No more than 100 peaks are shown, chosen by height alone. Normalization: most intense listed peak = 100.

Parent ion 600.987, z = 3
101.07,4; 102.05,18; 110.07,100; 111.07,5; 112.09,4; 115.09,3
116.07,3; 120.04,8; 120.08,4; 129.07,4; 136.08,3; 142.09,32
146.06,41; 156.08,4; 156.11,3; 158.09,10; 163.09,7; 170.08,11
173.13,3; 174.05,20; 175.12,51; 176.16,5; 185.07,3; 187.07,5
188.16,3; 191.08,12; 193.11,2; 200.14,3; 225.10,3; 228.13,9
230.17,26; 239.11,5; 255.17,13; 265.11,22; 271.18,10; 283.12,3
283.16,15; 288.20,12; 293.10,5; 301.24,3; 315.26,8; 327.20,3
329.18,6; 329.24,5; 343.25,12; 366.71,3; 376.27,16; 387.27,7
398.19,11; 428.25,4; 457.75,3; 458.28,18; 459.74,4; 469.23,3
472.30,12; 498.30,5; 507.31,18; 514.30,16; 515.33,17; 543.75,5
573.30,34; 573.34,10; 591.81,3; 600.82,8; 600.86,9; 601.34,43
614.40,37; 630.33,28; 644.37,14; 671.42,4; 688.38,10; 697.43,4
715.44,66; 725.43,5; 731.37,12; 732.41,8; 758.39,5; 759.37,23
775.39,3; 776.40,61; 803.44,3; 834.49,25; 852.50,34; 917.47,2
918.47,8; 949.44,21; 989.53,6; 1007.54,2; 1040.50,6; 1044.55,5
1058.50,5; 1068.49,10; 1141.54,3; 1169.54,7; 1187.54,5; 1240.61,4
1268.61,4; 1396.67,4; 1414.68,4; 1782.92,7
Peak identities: 101.07 Imm-Q, 102.05 Imm-E, 110.07 Imm-H, 111.07 Imm-H isotope, 112.09 Imm-R-NH3, 158.09 y1-NH3+, 175.12 y1+, 187.07 int(GE), 200.14 int(VQ-CO), 228.13 int(VQ), 230.17 intact tag, 239.11 int(HT), 271.18 y2-NH3+, 288.20 y2+, 315.26 a1+, 327.20 int(VQV), 329.18 int(TVQ), 343.25 b1+, 387.27 y3+, 428.25 int(TVQV), 458.28 b2+, 498.30 y4-NH3+, 515.33 y4+, 543.75 b7++, 573.30 b3+, 614.40 y5+, 630.33 b4+, 697.43 y6-H2O+, 715.44 y6+, 731.37 a5+, 759.37 b5+, 834.49 y7-H2O+, 852.50 y7+, 949.44 b6+, 1068.49 b7-H2O+, 1169.54 b8-H2O+, 1187.54 b8+, 1268.61 b9-H2O+, 1396.67 b10-H2O+, 1414.68 b10+
Best match: (tmt)-LDDGEW(kyn)HTVQVLR - 90%
Mods: a TMT 6/10/11-plex tag on the N-terminus and oxidation to kynurenine on W6
Elemental formula: C76[13C]4H126N21[15N]O25
Backbone bonds with an ion: 12 of 12
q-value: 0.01

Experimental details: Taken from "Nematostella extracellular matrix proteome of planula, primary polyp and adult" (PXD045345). The sample under study is from Nematostella vectensis. The sample: material: decellularized mesoglea (extracellular matrix). The enzyme used for digestion was trypsin. Run on Q Exactive.